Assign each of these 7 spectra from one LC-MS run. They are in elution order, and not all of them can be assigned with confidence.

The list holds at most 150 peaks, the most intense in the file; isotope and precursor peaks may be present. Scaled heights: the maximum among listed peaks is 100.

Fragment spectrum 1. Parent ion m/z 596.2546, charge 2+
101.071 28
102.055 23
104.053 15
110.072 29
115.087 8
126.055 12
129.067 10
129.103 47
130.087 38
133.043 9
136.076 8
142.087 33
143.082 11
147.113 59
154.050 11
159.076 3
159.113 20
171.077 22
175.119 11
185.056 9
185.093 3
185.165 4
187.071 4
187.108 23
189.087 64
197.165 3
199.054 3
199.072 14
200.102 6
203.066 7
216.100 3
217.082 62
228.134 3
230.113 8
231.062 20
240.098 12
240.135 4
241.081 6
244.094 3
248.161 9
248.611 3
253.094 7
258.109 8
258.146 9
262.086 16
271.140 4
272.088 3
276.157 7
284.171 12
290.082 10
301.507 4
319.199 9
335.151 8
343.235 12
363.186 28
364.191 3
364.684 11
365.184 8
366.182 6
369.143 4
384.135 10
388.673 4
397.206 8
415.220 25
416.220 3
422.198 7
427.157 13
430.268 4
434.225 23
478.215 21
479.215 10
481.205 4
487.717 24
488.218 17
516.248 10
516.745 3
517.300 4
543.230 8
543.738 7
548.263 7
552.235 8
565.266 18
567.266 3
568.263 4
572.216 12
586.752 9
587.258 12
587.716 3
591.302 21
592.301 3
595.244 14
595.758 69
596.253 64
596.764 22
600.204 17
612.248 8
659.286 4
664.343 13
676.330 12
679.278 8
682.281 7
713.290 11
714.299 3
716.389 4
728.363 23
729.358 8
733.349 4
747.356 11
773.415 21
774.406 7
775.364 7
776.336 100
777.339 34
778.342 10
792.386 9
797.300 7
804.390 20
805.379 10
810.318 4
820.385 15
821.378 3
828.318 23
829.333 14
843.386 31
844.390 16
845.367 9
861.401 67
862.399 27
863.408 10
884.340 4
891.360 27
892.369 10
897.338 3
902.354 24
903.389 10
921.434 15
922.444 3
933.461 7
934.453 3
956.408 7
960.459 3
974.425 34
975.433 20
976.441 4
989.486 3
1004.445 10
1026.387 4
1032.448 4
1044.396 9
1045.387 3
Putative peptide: SEMDHIDSEK via the M+1 peak (high, 99%)
Chemical formula: C47H75N13O21S
Explained intensity: 41%
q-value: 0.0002
Precursor neutral mass: 1190.495 Da (M+1 peak)
Order not shown by the fragments: none
Assigned peaks: 595.758 -> precursor²⁺; 189.087 -> a2; 217.082 -> b2; 147.113 -> y1; 129.103 -> y1-H2O; 130.087 -> y1-NH3; 974.425 -> y8; 843.386 -> y7; 110.072 -> Imm-H; 363.186 -> y3; 487.717 -> y8²⁺; 728.363 -> y6; 828.318 -> b7; 102.055 -> Imm-E; 478.215 -> y4; 591.302 -> y5; 975.433 -> y8 13C; 600.204 -> b5; 488.218 -> y8²⁺ 13C; 844.390 -> y7 13C; 104.053 -> Imm-M; 199.072 -> b2-H2O; 572.216 -> a5; 587.258 -> precursor-H2O²⁺ 13C; 713.290 -> b6; 364.684 -> y6²⁺; 479.215 -> y4 13C; 384.135 -> int MDH; 258.146 -> y2-H2O; 586.752 -> precursor-H2O²⁺; 1044.396 -> b9; 365.184 -> y6²⁺ 13C; 552.235 -> y9²⁺; 543.230 -> y9-H2O²⁺; 422.198 -> y7²⁺; 276.157 -> y2; 956.408 -> y8-H2O; 1026.387 -> b9-H2O; 976.441 -> y8 13C2; 481.205 -> int DHID; 810.318 -> b7-H2O; 592.301 -> y5 13C; 897.338 -> b8-H2O; 714.299 -> b6 13C; 364.191 -> y3 13C

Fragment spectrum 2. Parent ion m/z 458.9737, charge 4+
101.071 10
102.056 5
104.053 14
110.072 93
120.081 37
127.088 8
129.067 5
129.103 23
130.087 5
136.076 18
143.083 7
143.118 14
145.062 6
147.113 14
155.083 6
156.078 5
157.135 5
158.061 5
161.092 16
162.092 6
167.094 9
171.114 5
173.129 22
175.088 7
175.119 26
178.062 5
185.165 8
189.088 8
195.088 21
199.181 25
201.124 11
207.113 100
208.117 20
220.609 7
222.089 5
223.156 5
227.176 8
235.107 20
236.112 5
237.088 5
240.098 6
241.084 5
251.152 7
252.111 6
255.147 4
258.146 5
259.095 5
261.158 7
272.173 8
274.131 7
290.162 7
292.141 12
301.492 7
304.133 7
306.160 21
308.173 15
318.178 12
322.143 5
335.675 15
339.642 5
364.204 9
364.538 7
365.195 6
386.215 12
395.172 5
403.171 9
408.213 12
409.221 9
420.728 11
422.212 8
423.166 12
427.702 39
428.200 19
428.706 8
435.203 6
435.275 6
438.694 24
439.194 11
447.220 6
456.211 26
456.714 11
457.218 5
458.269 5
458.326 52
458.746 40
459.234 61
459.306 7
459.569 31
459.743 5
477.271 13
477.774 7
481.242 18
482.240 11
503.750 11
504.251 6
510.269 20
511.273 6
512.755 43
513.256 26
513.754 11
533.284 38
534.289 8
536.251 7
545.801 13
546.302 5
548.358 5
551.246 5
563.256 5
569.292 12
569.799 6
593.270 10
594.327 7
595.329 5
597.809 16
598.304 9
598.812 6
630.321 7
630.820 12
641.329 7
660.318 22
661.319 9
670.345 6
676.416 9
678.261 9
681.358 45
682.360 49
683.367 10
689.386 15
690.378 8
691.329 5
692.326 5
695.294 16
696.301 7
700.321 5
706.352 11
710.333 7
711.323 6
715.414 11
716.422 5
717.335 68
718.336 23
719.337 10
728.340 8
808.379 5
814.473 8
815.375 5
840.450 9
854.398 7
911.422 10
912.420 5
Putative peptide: GPHMQSGLLGHGPQEMR via the M+1 peak (high, 99%)
Chemical formula: C76H122N26O23S2
Explained intensity: 34%
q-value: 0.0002
Precursor neutral mass: 1831.866 Da (M+1 peak)
Order not shown by the fragments: G1-P2, M4-Q5
Assigned peaks: 110.072 -> Imm-H; 717.335 -> y6; 512.755 -> y9²⁺; 427.702 -> y7²⁺; 175.119 -> y1; 456.211 -> y8²⁺; 513.256 -> y9²⁺ 13C; 718.336 -> y6 13C; 660.318 -> y5; 306.160 -> y2; 428.200 -> y7²⁺ 13C; 597.809 -> y11²⁺; 695.294 -> b7; 308.173 -> int LGH; 104.053 -> Imm-M; 292.141 -> b3; 569.292 -> y10²⁺; 513.754 -> y9²⁺ 13C2; 456.714 -> y8²⁺ 13C; 503.750 -> y9-H2O²⁺; 719.337 -> y6 13C2; 101.071 -> Imm-Q; 911.422 -> y8; 678.261 -> b7-NH3; 661.319 -> y5 13C; 127.088 -> a2; 428.706 -> y7²⁺ 13C2; 274.131 -> b3-H2O; 641.329 -> y12²⁺; 854.398 -> y7; 696.301 -> b7 13C; 435.203 -> y3; 569.799 -> y10²⁺ 13C; 155.083 -> b2; 504.251 -> y9-H2O²⁺ 13C; 252.111 -> int GHG; 365.195 -> int LGHG; 563.256 -> y4; 258.146 -> int SGL; 912.420 -> y8 13C; 102.056 -> Imm-E; 339.642 -> b7-NH3²⁺; 457.218 -> y8²⁺ 13C2; 322.143 -> y5-NH3²⁺; 551.246 -> b5; 808.379 -> b8

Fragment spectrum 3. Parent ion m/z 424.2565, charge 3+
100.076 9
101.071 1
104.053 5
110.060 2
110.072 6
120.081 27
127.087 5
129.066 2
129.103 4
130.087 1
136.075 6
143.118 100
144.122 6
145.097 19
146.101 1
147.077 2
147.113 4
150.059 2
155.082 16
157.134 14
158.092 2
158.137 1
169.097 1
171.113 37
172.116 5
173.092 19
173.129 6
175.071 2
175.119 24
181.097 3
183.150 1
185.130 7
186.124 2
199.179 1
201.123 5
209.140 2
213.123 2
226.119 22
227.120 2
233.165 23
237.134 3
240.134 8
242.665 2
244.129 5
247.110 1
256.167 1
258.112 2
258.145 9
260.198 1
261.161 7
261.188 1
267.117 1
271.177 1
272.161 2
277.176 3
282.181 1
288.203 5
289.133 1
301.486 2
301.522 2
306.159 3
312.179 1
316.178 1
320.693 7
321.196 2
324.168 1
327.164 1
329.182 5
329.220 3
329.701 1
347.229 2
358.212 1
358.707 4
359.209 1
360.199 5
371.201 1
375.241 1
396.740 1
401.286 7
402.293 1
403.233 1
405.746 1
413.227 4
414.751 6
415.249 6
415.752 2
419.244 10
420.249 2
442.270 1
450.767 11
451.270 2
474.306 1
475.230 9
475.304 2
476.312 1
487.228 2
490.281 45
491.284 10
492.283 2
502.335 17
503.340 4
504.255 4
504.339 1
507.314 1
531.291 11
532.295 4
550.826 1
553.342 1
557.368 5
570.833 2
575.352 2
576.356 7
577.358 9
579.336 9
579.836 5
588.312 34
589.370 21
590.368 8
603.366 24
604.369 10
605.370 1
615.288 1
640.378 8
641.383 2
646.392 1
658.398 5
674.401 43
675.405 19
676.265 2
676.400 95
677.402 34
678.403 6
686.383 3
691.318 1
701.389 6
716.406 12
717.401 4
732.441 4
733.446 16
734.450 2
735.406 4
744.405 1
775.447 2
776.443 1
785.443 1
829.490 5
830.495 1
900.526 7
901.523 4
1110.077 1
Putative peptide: LGSIAIKGAID[Carbamidomethyl]R (very low, 25%); or LGSIAIK[Carbamidomethyl]GAIDR (very low, 10%)
Same sequence; the site is what is uncertain.
Precursor neutral mass: 1269.748 Da
Assigned peaks (best match): 143.118 -> a2; 171.113 -> b2; 588.312 -> y5; 175.119 -> y1; 716.406 -> y6; 531.291 -> y4; 450.767 -> y8²⁺; 579.336 -> y11²⁺; 258.145 -> b3; 240.134 -> b3-H2O; 900.526 -> y8; 144.122 -> a2 13C; 415.249 -> y7²⁺; 829.490 -> y7; 329.182 -> int GSIA; 579.836 -> y11²⁺ 13C; 172.116 -> b2 13C; 358.707 -> y6²⁺; 901.523 -> y8 13C; 532.295 -> y4 13C; 158.092 -> y1-NH3; 451.270 -> y8²⁺ 13C; 272.161 -> int SIA; 415.752 -> y7²⁺ 13C; 507.314 -> y9²⁺; 359.209 -> y6²⁺ 13C; 550.826 -> y10²⁺; 830.495 -> y7 13C; 442.270 -> b5

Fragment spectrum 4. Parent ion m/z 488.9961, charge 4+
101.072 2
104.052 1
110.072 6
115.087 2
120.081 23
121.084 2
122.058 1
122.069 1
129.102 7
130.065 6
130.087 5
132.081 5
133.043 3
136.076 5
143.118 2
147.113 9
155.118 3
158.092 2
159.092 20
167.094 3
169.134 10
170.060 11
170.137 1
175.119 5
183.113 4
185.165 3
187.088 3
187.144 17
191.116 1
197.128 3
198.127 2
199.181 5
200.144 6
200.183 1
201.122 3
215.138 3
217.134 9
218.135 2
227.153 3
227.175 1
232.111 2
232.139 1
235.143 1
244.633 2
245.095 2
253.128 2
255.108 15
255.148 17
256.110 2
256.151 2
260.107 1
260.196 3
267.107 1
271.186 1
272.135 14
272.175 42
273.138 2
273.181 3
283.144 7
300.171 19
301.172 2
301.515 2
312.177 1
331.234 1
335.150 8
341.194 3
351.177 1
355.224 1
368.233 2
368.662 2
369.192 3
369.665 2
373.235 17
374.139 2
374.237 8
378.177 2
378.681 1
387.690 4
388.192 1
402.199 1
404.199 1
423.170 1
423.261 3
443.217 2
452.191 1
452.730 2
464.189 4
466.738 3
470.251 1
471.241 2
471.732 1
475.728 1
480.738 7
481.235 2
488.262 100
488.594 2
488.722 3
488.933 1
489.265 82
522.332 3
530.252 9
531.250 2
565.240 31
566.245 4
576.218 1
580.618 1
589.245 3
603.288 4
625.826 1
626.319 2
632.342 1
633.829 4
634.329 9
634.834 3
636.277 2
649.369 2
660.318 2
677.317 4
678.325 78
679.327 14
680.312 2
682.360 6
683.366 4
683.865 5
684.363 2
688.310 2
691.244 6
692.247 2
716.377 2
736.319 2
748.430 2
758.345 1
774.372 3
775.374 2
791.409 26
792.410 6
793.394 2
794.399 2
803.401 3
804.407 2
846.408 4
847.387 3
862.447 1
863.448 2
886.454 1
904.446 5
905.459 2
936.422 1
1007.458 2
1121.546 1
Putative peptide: TLNAHEHFVTSLDFH[Carbamidomethyl]K (low, 40%)
Precursor neutral mass: 1951.955 Da
Assigned peaks: 120.081 -> Imm-F; 187.144 -> a2; 147.113 -> y1; 129.102 -> y1-H2O; 110.072 -> Imm-H; 130.087 -> y1-NH3; 904.446 -> y7; 603.288 -> y4; 803.401 -> y6; 197.128 -> b2-H2O; 215.138 -> b2; 341.194 -> y2; 471.241 -> y3-NH3; 716.377 -> y5; 244.633 -> y3²⁺; 804.407 -> y6 13C; 121.084 -> Imm-F 13C; 452.730 -> y7²⁺; 886.454 -> y7-H2O; 475.728 -> b8²⁺; 470.251 -> y3-H2O; 402.199 -> b7²⁺

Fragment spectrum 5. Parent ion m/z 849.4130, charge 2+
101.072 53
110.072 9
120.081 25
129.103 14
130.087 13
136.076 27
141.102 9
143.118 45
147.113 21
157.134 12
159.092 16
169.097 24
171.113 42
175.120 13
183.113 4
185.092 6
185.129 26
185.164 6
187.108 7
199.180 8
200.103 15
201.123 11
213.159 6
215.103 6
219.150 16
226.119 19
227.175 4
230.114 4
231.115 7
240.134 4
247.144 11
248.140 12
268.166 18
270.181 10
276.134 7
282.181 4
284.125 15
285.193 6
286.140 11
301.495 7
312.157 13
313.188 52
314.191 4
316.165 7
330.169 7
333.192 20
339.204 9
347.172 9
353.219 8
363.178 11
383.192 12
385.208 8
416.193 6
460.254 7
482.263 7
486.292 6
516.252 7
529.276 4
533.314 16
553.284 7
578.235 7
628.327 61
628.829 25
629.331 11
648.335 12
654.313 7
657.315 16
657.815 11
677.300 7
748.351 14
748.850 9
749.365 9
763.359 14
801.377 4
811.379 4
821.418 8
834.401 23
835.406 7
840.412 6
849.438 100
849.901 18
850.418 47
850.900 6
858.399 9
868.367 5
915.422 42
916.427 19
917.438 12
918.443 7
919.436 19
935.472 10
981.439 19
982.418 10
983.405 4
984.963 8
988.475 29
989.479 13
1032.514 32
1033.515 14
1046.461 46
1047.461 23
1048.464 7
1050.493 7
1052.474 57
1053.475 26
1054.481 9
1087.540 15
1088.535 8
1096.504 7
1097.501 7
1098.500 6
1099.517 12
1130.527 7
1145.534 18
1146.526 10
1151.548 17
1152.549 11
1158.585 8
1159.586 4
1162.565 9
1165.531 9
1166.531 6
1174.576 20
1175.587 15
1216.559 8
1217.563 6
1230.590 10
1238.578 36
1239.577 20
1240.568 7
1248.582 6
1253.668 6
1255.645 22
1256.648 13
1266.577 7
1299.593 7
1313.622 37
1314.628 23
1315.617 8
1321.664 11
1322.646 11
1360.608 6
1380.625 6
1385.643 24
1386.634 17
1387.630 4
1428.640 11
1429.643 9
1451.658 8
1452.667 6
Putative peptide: GIVDPAVMGGFTNYEK (high, 99%)
Chemical formula: C76H116N18O24S
Explained intensity: 27%
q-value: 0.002
Precursor neutral mass: 1696.811 Da
Order not shown by the fragments: G1-I2, T12-E15
Assigned peaks: 1046.461 -> y9; 143.118 -> a2; 915.422 -> y8; 171.113 -> b2; 1313.622 -> y12; 136.076 -> Imm-Y; 120.081 -> Imm-F; 1047.461 -> y9 13C; 1314.628 -> y12 13C; 147.113 -> y1; 916.427 -> y8 13C; 1145.534 -> y10; 268.166 -> int PAV; 657.315 -> y12²⁺; 284.125 -> int DPA; 129.103 -> y1-H2O; 312.157 -> int VDP; 130.087 -> y1-NH3; 383.192 -> int VDPA; 917.438 -> y8 13C2; 1428.640 -> y13; 657.815 -> y12²⁺ 13C; 270.181 -> b3; 1429.643 -> y13 13C; 858.399 -> y7; 385.208 -> b4; 1216.559 -> y11; 1048.464 -> y9 13C2; 482.263 -> b5; 654.313 -> y5; 918.443 -> y8 13C3; 840.412 -> precursor-H2O²⁺; 1217.563 -> y11 13C; 801.377 -> y6

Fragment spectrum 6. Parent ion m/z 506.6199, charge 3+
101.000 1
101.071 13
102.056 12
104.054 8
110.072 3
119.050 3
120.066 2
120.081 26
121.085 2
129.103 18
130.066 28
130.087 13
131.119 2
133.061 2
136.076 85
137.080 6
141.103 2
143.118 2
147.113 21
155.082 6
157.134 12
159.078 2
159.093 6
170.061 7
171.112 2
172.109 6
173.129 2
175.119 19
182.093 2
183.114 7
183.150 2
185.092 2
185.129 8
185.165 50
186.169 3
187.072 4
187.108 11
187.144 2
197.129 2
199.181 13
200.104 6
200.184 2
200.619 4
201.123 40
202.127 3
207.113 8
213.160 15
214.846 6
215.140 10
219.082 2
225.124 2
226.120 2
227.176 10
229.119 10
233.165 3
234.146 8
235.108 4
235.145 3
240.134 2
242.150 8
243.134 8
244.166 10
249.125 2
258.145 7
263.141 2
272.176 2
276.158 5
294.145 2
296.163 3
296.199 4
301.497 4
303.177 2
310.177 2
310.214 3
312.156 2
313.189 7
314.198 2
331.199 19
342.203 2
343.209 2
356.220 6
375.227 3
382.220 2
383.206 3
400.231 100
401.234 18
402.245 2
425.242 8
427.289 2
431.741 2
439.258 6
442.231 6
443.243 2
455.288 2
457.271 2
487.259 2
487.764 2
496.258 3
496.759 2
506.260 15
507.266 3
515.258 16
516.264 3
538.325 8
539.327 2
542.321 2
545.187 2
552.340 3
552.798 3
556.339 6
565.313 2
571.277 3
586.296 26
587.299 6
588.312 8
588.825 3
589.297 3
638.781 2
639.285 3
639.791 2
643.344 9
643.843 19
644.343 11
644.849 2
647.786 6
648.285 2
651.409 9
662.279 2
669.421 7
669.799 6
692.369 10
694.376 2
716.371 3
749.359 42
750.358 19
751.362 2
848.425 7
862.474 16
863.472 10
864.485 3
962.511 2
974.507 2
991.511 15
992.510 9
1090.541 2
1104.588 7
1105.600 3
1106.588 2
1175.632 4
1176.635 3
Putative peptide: LLEVTLVYADPQR via the M+1 peak (high, 99%)
Chemical formula: C69H113N17O21
Explained intensity: 38%
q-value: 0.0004
Precursor neutral mass: 1516.838 Da (M+1 peak)
Order not shown by the fragments: none
Assigned peaks: 400.231 -> y3; 136.076 -> Imm-Y; 749.359 -> y6; 586.296 -> y5; 750.358 -> y6 13C; 175.119 -> y1; 401.234 -> y3 13C; 515.258 -> y4; 199.181 -> a2; 101.071 -> Imm-Q; 102.056 -> Imm-E; 227.176 -> b2; 651.409 -> b6-H2O; 538.325 -> b5-H2O; 669.421 -> b6; 848.425 -> y7; 587.299 -> y5 13C; 137.080 -> Imm-Y 13C; 356.220 -> b3; 556.339 -> b5; 200.619 -> y3²⁺; 383.206 -> y3-NH3; 516.264 -> y4 13C; 427.289 -> a4; 539.327 -> b5-H2O 13C; 249.125 -> y4-H2O²⁺; 455.288 -> b4; 751.362 -> y6 13C2; 382.220 -> y3-H2O; 303.177 -> y2; 342.203 -> int LEV; 200.184 -> a2 13C

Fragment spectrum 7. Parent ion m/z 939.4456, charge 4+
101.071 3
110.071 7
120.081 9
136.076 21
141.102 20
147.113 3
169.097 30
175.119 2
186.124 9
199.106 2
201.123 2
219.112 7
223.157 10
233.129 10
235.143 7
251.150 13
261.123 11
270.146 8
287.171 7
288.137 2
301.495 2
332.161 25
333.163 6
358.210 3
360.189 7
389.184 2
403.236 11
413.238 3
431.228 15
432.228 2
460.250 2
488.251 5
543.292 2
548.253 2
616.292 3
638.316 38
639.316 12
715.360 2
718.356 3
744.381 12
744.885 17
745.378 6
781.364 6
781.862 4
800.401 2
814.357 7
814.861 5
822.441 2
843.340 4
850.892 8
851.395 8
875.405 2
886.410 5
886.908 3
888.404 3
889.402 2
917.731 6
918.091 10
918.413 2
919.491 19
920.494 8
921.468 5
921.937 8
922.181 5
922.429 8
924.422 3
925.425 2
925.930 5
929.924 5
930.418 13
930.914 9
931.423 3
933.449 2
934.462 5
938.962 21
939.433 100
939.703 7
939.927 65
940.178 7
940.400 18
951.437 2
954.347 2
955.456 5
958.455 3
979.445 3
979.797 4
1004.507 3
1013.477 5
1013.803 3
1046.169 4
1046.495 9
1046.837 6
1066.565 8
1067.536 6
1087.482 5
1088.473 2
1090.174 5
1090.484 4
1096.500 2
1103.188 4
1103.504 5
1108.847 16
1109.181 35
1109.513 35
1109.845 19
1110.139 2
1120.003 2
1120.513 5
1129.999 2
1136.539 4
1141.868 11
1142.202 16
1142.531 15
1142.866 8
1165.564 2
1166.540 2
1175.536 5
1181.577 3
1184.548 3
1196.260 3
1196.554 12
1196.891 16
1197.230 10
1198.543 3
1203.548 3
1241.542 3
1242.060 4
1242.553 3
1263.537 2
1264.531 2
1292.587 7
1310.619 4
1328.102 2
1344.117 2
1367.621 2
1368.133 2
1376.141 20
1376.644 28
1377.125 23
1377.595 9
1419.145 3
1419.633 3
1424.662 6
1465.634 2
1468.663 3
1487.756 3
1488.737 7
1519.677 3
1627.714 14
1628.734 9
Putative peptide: APYVGM[Oxidation]VTKPANE[Methyl]QSQDFSIHNEDFPALPGSSYK (very low, 30%); or APYVGM[Oxidation]VTKPANEQSQD[Methyl]FSIHNEDFPALPGSSYK (very low, 5%)
Same sequence; the site is what is uncertain.
Precursor neutral mass: 3753.753 Da
Assigned peaks (best match): 638.316 -> y6; 1109.513 -> y30³⁺ 13C2; 1109.181 -> y30³⁺ 13C; 169.097 -> b2; 332.161 -> b3; 136.076 -> Imm-Y; 141.102 -> a2; 1109.845 -> y30³⁺ 13C3; 919.491 -> y9; 1108.847 -> y30³⁺; 1142.202 -> y31³⁺ 13C; 431.228 -> b4; 1142.531 -> y31³⁺ 13C2; 639.316 -> y6 13C; 403.236 -> a4; 1141.868 -> y31³⁺; 120.081 -> Imm-F; 920.494 -> y9 13C; 1066.565 -> y10; 1142.866 -> y31³⁺ 13C3; 1292.587 -> y12-H2O; 110.071 -> Imm-H; 360.189 -> int PYV; 781.364 -> y14²⁺; 1424.662 -> y13; 333.163 -> b3 13C; 1120.513 -> y20²⁺ 13C; 488.251 -> b5; 1175.536 -> y21-NH3²⁺; 1310.619 -> y12; 781.862 -> y14²⁺ 13C; 1181.577 -> y11; 147.113 -> y1; 101.071 -> Imm-Q; 1203.548 -> b33³⁺; 1120.003 -> y20²⁺; 432.228 -> b4 13C; 460.250 -> y9²⁺; 822.441 -> y8; 875.405 -> y23³⁺; 199.106 -> y3²⁺

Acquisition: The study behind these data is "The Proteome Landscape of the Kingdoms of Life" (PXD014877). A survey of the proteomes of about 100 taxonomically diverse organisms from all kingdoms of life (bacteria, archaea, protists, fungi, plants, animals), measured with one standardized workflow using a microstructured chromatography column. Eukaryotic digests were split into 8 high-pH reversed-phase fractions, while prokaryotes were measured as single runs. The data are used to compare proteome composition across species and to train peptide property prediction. The sample: organism: Gallus gallus; fraction: high-pH fraction 7. The digestion used trypsin. Data were collected with HCD fragmentation on Q Exactive.